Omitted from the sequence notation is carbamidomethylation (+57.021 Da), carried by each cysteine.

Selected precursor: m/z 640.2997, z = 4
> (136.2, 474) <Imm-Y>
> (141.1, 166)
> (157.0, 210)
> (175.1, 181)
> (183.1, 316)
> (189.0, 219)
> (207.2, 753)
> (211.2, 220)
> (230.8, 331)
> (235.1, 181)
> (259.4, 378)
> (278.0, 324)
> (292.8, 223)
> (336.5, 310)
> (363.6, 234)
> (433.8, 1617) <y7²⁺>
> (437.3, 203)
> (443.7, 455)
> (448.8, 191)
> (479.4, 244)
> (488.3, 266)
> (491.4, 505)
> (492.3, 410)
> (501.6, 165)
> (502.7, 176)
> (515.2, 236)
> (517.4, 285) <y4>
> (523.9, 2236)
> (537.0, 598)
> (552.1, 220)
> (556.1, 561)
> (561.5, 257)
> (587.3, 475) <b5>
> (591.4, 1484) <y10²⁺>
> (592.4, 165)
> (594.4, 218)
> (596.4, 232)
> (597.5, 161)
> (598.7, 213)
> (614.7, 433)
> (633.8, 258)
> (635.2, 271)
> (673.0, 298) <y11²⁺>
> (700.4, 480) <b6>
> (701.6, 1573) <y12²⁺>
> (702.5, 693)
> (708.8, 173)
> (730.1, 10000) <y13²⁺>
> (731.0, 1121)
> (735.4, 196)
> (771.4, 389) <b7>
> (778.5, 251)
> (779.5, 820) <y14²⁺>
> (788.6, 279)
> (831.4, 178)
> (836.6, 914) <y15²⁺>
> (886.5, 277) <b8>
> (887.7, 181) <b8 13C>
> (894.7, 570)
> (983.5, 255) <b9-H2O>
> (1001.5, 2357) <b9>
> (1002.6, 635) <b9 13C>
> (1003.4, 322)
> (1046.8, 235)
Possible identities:
1) DTVRDIADDVGGYAEDAYDRVSR (confident, 99%)
Mods: none | Elemental formula: C106H164N32O42 | Theoretical neutral mass: 2557.1681 Da | Bonds covered: 11 of 22 | Precursor neutral mass: 2557.170 Da

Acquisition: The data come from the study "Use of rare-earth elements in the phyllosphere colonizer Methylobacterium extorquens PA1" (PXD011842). The analysed material came from Methylorubrum extorquens PA1. The sample: strain: PA1; material: bacterial cells; setting: in planta (Arabidopsis thaliana phyllosphere). Proteins were proteolysed with trypsin. The fragmentation method was HCD, and the measurements were made on Orbitrap Fusion. Expect fragment mass errors of up to 0.5 m/z.